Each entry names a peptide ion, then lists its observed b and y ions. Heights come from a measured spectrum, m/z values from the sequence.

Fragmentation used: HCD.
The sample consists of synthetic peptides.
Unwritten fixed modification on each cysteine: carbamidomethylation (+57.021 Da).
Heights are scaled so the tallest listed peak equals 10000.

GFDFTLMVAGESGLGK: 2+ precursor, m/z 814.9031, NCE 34
147.113 5391 y1
204.134 3936 y2
205.097 4937 b2
317.218 1145 y3
320.124 10000 b3
374.240 2791 y4
461.272 5215 y5
531.287 1497 y11^2
568.240 1161 b5
647.336 5645 y7
718.373 9575 y8
817.441 5952 y9
948.482 7822 y10
1061.566 2529 y11
1162.614 2947 y12

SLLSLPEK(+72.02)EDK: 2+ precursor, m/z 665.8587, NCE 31
147.113 1801 y1
201.123 6968 b2
262.140 1482 y2
314.207 1842 b3
360.674 65 y5^2
391.182 652 y3
401.239 739 b4
409.201 1500 y6^2
465.743 253 y7^2
509.259 45 y8^2
514.324 281 b5
565.801 208 y9^2
591.298 1014 y4
592.806 45 b10^2
720.341 302 y5
740.419 153 b7
817.394 10000 y6
930.478 1235 y7
1017.510 3547 y8
1069.578 148 b9
1130.594 1356 y9
1184.604 222 b10
1243.678 41 y10

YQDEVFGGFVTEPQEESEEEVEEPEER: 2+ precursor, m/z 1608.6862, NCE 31
175.119 6509 y1
292.129 3157 b2
304.162 2505 y2
530.257 10000 y4
536.199 1847 b4
635.267 3296 b5
659.299 2054 y5
788.342 4958 y6
887.411 2244 y7
896.378 224 b8
922.887 1418 y15^2
1016.453 3408 y8
1043.447 773 b9
1142.515 572 b10
1145.496 509 y9
1243.563 419 b11
1361.570 2039 y11
1372.606 508 b12
1619.656 651 y13
1844.767 4299 y15

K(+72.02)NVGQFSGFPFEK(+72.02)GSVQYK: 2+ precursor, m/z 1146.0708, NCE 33
147.113 1802 y1
310.176 2849 y2
315.166 10000 b2
414.235 3125 b3
537.303 1183 y4
681.357 3896 y6
881.473 6665 y7
1010.515 1188 y8
1254.636 9619 y10
1458.726 2191 y12
1545.758 1345 y13

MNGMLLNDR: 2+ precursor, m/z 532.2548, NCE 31
175.119 8789 y1
246.091 2133 b2
290.146 845 y2
303.112 4551 b3
315.682 590 y5^2
404.189 2739 y3
434.153 213 b4
517.273 6460 y4
630.357 7080 y5
660.321 649 b6
761.397 3274 y6
818.419 10000 y7
932.462 4175 y8

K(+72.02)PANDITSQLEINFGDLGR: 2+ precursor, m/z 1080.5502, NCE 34
175.119 1885 y1
232.140 1070 y2
298.176 2500 b2
345.224 7993 y3
369.213 6689 b3
460.251 597 y4
483.256 2578 b4
514.256 413 b9^2
517.273 1816 y5
598.283 3879 b5
664.341 1680 y6
711.367 801 b6
778.384 4192 y7
891.468 3777 y8
899.447 588 b8
1020.511 4336 y9
1027.505 917 b9
1133.595 4429 y10
1261.654 2639 y11
1348.686 5093 y12
1449.733 10000 y13
1562.817 2629 y14
1677.844 2085 y15
1791.887 1371 y16
1862.924 1538 y17

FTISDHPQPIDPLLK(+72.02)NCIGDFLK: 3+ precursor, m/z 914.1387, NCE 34
147.113 2607 y1
204.136 257 y3^2
249.123 1214 b2
260.197 1466 y2
407.265 2356 y3
463.722 676 b8^2
512.248 494 b9^2
522.292 1041 y4
579.314 5571 y5
583.797 481 y9^2
626.304 928 b11^2
674.830 432 b12^2
692.398 2095 y6
701.325 2368 b6
731.372 295 b13^2
798.378 411 b7
926.437 4365 b8
1136.573 2549 b10
1166.587 556 y9
1251.600 10000 b11
1348.653 419 b12
1461.737 2130 b13
1574.821 1974 b14

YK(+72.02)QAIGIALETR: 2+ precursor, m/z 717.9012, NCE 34
175.119 2476 y1
276.167 2192 y2
364.187 4861 b2
405.209 624 y3
492.245 2303 b3
518.293 762 y4
563.282 1421 b4
589.330 2522 y5
702.414 754 y6
759.436 9004 y7
872.520 4678 y8
917.509 201 b8
943.557 6953 y9
1071.616 10000 y10
1271.732 248 y11

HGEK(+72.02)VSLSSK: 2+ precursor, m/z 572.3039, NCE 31
147.113 10000 y1
195.088 7974 b2
234.145 7710 y2
312.161 1270 b5^2
321.177 5352 y3
324.130 640 b3
355.677 1331 b6^2
410.742 184 y7^2
412.219 850 b7^2
434.261 1056 y4
455.735 400 b8^2
521.293 3416 y5
524.246 2598 b4
620.361 1310 y6
623.315 3518 b5
710.347 2328 b6
820.477 1520 y7
823.431 2245 b7
910.463 2649 b8
949.520 2737 y8
997.495 1012 b9
1006.542 7871 y9

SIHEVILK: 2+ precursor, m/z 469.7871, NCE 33
147.113 6660 y1
201.123 1554 b2
260.197 3037 y2
338.182 2339 b3
369.729 10000 y6^2
373.281 907 y3
426.271 409 y7^2
467.225 3853 b4
472.349 1595 y4
566.293 5542 b5
601.392 1997 y5
679.377 1960 b6
738.451 4053 y6

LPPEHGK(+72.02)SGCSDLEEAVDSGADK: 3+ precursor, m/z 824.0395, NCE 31
147.113 10000 y1
211.144 3994 b2
262.140 1368 y2
333.177 1932 y3
390.198 685 y4
437.239 491 b4
477.230 5718 y5
510.728 1058 y10^2
567.270 3208 y11^2
592.257 2812 y6
691.326 5503 y7
762.363 5020 y8
891.405 6685 y9
939.931 1515 b17^2
948.910 456 y18^2
1020.448 5459 y10
1133.532 5557 y11
1248.559 515 y12
1552.643 780 y15

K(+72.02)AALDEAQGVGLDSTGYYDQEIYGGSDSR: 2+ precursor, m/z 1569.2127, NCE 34
262.151 9497 y2
272.160 3171 b2
343.198 10000 b3
456.282 1766 b4
521.231 3076 y5
578.253 7090 y6
741.316 7349 y7
771.388 2330 b7
854.400 2744 y8
1111.501 3572 y10
1226.528 1558 y11
1389.592 2144 y12
1609.677 1532 y14